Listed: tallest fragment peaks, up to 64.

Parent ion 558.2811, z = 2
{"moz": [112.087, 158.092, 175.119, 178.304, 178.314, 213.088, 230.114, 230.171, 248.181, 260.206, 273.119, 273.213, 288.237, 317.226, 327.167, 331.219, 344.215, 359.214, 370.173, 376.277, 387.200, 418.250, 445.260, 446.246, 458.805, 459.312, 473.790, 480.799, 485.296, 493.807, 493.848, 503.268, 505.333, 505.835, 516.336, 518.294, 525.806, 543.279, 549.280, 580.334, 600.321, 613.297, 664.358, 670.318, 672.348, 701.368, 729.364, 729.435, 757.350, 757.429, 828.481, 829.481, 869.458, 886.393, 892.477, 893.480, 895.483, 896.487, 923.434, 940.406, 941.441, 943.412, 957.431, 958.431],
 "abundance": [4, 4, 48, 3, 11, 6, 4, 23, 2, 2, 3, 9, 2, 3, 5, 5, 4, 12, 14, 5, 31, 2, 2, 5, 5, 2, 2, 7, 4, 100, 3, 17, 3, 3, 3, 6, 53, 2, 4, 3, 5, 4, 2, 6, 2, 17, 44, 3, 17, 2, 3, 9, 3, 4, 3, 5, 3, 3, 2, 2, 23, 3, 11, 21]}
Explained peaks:
- y1, 175.119
- y3, 387.200
- y5, 613.297
- y6, 670.318
- y7, 757.350
- b1, 359.214
- b2, 446.246
- b3, 503.268
- b4, 600.321
- b5, 729.364
- b7, 941.441
- y1-NH3, 158.092
- y2-NH3, 273.119
- y3-NH3, 370.173
- b7-H2O, 923.434
- a1, 331.219
- a2, 418.250
- a5, 701.368
- p-H2O++, 549.280
- imm(R-NH3), 112.087
- whole tag, 230.171
Peptide call: (tmt)-ESGPEPDR
Estimated confidence: secure
Next best: none close
Mass error: +1.7 ppm
Bond coverage: 6 of 7
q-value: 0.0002

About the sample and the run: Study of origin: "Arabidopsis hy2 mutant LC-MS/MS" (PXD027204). This one is from Arabidopsis thaliana. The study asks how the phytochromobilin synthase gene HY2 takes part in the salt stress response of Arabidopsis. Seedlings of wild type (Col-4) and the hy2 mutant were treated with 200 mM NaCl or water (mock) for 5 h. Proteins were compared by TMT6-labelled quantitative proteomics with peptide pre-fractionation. The sample: strain: Col-4; material: seedlings; genotype: wild type; medium: half-strength Murashige and Skoog, 1% sucrose, agar; fraction: 5. The protease used was trypsin. MS2 spectra: HCD, acquired on Orbitrap Fusion Lumos.